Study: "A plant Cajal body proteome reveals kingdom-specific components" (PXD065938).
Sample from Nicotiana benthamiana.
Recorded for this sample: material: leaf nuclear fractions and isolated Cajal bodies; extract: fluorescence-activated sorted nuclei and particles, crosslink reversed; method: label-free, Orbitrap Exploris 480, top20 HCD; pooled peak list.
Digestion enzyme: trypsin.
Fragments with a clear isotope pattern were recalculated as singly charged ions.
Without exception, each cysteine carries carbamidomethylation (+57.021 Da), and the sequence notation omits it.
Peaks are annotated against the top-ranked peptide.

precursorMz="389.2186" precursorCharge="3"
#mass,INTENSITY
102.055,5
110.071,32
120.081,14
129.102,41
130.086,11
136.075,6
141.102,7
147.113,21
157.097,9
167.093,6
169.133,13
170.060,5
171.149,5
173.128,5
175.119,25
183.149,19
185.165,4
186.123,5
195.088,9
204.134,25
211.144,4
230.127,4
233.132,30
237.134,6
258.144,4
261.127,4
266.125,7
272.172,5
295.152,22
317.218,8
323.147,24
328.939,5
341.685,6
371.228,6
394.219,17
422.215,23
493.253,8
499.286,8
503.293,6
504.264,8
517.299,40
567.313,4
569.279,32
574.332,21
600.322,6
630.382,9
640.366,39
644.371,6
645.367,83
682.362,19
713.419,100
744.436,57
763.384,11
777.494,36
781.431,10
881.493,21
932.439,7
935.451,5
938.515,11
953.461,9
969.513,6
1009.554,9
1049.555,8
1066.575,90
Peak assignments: 175.119: y1 +R, 503.293: y4 +NTI, 574.332: y5 +A, 645.367: y6 +A, 744.436: y7 +V, 881.493: y8 +H, 938.515: y9 +G, 1009.554: y10 +A, 1066.575: y11 +G, 157.097: b2 +VG, 422.215: b5 +AGH, 186.123: y3-H2O(2+), 1049.555: y11-NH3, 129.102: a2, 394.219: a5, 266.125: int. AGH, 323.147: int. GAGH, 110.071: imm(H)
Sequences that fit:
- VGAGHVAANTIR	0.99
PTMs: none
Formula: C49H84N18O15
Monoisotopic mass: 1164.6364 Da
Precursor mass error: -2.0 ppm
Matched intensity: 44%
Bonds covered: 9 of 11
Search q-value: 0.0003
Measured neutral mass: 1164.634 Da